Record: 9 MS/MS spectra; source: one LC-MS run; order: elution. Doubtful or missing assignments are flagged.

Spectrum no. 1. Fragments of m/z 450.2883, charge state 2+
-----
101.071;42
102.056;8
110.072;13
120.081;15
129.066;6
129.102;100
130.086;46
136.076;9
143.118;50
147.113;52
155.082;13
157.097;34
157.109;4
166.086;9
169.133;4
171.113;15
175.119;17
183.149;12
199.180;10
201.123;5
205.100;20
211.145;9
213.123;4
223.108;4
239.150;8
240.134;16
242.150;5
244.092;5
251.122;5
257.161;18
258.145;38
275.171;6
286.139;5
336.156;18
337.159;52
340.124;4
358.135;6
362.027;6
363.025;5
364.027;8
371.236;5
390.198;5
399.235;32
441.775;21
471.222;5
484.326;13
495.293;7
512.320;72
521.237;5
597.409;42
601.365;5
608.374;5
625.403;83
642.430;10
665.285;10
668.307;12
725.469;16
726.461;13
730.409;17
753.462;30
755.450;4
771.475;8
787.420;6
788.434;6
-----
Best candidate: RLELLQK [0.55] / something else [0.45]
Explained peaks:
-----
101.071;42 = imm(Q)
102.056;8 = imm(E)
110.072;13 = n/a
120.081;15 = n/a
129.066;6 = n/a
129.102;100 = y1-H2O
130.086;46 = y1-NH3
136.076;9 = n/a
143.118;50 = n/a
147.113;52 = y1
155.082;13 = n/a
157.097;34 = n/a
157.109;4 = n/a
166.086;9 = n/a
169.133;4 = n/a
171.113;15 = n/a
175.119;17 = n/a
183.149;12 = n/a
199.180;10 = n/a
201.123;5 = n/a
205.100;20 = n/a
211.145;9 = n/a
213.123;4 = n/a
223.108;4 = n/a
239.150;8 = n/a
240.134;16 = n/a
242.150;5 = n/a
244.092;5 = n/a
251.122;5 = n/a
257.161;18 = y2-H2O
258.145;38 = y2-NH3
275.171;6 = y2
286.139;5 = n/a
336.156;18 = n/a
337.159;52 = n/a
340.124;4 = n/a
358.135;6 = n/a
362.027;6 = n/a
363.025;5 = n/a
364.027;8 = n/a
371.236;5 = a3
390.198;5 = n/a
399.235;32 = b3
441.775;21 = p-NH3^2+
471.222;5 = n/a
484.326;13 = a4
495.293;7 = b4-NH3
512.320;72 = b4
521.237;5 = n/a
597.409;42 = a5
601.365;5 = n/a
608.374;5 = b5-NH3
625.403;83 = b5
642.430;10 = n/a
665.285;10 = n/a
668.307;12 = n/a
725.469;16 = a6
726.461;13 = n/a
730.409;17 = n/a
753.462;30 = b6
755.450;4 = n/a
771.475;8 = n/a
787.420;6 = n/a
788.434;6 = n/a
-----

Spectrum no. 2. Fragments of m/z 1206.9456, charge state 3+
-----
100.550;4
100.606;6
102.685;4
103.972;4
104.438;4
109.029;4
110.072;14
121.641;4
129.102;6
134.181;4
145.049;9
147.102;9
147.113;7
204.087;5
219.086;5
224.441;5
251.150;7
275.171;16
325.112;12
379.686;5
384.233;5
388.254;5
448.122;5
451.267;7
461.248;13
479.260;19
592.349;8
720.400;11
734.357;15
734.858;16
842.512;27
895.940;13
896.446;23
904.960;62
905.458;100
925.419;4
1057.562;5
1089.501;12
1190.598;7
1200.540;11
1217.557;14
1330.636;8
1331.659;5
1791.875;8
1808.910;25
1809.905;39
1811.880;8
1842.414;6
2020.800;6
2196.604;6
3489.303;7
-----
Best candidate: unidentified

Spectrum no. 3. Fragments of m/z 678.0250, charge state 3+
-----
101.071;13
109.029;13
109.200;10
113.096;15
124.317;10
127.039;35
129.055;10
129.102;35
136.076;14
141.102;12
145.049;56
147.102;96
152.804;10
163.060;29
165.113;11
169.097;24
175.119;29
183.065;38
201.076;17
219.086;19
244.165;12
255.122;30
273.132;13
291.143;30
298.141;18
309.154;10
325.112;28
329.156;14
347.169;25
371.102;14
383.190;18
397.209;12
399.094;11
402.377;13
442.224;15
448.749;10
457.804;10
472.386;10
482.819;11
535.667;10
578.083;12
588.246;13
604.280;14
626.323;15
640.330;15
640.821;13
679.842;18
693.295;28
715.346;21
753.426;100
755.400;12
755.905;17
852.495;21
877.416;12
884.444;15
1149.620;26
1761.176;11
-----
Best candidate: RGDGSGGKPAPAEVPAAPLER [0.90]
Explained peaks:
-----
101.071;13 = n/a
109.029;13 = n/a
109.200;10 = n/a
113.096;15 = n/a
124.317;10 = n/a
127.039;35 = n/a
129.055;10 = n/a
129.102;35 = n/a
136.076;14 = n/a
141.102;12 = n/a
145.049;56 = n/a
147.102;96 = n/a
152.804;10 = n/a
163.060;29 = n/a
165.113;11 = n/a
169.097;24 = n/a
175.119;29 = y1
183.065;38 = n/a
201.076;17 = n/a
219.086;19 = n/a
244.165;12 = n/a
255.122;30 = n/a
273.132;13 = n/a
291.143;30 = n/a
298.141;18 = int(PAE)
309.154;10 = n/a
325.112;28 = n/a
329.156;14 = b3
347.169;25 = n/a
371.102;14 = n/a
383.190;18 = n/a
397.209;12 = int(PAEV)
399.094;11 = n/a
402.377;13 = n/a
442.224;15 = b10^2+
448.749;10 = n/a
457.804;10 = n/a
472.386;10 = n/a
482.819;11 = n/a
535.667;10 = n/a
578.083;12 = n/a
588.246;13 = n/a
604.280;14 = n/a
626.323;15 = n/a
640.330;15 = b14^2+
640.821;13 = n/a
679.842;18 = b15-H2O^2+
693.295;28 = n/a
715.346;21 = b8
753.426;100 = y7
755.400;12 = n/a
755.905;17 = n/a
852.495;21 = y8
877.416;12 = n/a
884.444;15 = n/a
1149.620;26 = y11
1761.176;11 = n/a
-----

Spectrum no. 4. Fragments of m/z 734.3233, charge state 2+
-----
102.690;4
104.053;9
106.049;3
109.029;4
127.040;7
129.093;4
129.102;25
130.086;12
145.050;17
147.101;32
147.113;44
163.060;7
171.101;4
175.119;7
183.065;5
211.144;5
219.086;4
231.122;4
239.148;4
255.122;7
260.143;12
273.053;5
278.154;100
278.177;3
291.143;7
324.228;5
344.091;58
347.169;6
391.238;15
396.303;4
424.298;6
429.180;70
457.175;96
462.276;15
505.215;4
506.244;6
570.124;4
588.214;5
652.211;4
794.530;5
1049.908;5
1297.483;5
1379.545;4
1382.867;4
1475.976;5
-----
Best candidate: no reliable match

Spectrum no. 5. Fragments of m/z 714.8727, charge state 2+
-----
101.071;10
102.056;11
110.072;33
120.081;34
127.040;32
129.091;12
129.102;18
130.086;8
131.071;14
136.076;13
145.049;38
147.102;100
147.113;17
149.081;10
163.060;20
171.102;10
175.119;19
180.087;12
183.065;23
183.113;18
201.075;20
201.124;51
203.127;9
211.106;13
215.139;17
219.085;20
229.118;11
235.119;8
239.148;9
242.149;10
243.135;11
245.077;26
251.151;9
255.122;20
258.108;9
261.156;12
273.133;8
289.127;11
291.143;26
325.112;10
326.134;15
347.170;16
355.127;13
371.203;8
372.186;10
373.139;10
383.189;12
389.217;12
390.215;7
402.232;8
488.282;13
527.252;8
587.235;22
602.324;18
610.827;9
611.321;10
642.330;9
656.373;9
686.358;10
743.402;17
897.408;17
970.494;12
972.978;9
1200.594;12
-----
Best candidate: no confident match

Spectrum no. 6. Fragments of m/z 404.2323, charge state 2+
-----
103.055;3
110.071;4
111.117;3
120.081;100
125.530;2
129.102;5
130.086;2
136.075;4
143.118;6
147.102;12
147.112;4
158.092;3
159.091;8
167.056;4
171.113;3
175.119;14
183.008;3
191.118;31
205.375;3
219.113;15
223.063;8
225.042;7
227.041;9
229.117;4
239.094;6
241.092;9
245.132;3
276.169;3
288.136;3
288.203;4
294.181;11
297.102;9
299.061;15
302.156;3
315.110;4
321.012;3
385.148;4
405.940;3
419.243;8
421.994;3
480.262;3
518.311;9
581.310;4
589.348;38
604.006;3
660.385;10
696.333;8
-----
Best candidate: FAAVMLR [0.95]
Explained peaks:
-----
103.055;3 = n/a
110.071;4 = n/a
111.117;3 = n/a
120.081;100 = imm(F)
125.530;2 = n/a
129.102;5 = n/a
130.086;2 = n/a
136.075;4 = n/a
143.118;6 = int(AV-CO)
147.102;12 = n/a
147.112;4 = n/a
158.092;3 = y1-NH3
159.091;8 = n/a
167.056;4 = n/a
171.113;3 = int(AV)
175.119;14 = y1
183.008;3 = n/a
191.118;31 = a2
205.375;3 = n/a
219.113;15 = b2
223.063;8 = n/a
225.042;7 = n/a
227.041;9 = n/a
229.117;4 = n/a
239.094;6 = n/a
241.092;9 = n/a
245.132;3 = int(ML)
276.169;3 = n/a
288.136;3 = n/a
288.203;4 = y2
294.181;11 = n/a
297.102;9 = n/a
299.061;15 = n/a
302.156;3 = n/a
315.110;4 = n/a
321.012;3 = n/a
385.148;4 = n/a
405.940;3 = n/a
419.243;8 = y3
421.994;3 = n/a
480.262;3 = n/a
518.311;9 = y4
581.310;4 = n/a
589.348;38 = y5
604.006;3 = n/a
660.385;10 = y6
696.333;8 = n/a
-----

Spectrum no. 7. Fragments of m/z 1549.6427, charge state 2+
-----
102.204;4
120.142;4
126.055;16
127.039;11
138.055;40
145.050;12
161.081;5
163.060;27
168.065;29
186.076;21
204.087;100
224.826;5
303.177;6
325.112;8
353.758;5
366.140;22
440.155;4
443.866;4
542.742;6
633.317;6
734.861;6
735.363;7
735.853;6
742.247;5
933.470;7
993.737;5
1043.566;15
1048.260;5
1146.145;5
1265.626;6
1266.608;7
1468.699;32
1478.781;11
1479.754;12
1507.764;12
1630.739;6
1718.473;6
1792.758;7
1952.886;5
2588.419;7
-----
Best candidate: unidentified

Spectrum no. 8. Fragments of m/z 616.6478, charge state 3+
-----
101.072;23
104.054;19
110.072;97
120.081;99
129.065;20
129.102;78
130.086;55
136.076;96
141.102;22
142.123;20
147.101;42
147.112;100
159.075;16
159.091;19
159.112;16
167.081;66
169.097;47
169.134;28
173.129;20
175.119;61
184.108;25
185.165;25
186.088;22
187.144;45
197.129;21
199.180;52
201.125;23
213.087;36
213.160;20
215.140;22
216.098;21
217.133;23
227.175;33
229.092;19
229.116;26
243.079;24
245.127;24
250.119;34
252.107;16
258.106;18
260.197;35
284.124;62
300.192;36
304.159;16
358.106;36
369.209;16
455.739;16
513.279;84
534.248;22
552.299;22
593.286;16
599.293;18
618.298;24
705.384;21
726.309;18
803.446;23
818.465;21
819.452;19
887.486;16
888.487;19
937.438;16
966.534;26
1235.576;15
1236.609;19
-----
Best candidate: unidentified

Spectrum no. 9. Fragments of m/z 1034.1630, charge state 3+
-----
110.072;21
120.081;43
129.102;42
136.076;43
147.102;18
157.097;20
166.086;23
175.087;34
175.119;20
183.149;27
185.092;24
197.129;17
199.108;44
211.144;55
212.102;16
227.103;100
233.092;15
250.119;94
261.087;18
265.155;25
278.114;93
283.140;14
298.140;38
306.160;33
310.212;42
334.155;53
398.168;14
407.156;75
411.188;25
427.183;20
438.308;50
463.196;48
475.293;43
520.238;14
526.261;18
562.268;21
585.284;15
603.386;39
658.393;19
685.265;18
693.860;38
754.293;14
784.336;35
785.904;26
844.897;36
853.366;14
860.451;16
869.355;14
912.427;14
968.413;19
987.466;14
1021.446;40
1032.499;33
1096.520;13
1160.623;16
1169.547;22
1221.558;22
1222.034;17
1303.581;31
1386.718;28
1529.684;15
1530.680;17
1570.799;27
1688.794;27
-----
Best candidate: none found
Several fragments fit a peptide of similar m/z: FWEVVSDEHGIDPTGTYHGDSDLQLER/3 at m/z 1034.81, with y1 at 175.119, b2 at 334.155, b3 at 463.196, b4 at 562.268, y5 at 658.393, y7 at 860.451, y9 at 1032.499, y10 at 1169.547, y15 at 1688.794

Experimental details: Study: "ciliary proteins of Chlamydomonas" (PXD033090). Sample origin: Chlamydomonas reinhardtii. Sample details: strain: 21gr (CC-1690, mt+); genotype: wild type; material: cilia. Digestion: trypsin. The instrument was Q Exactive HF, and the fragmentation method was HCD.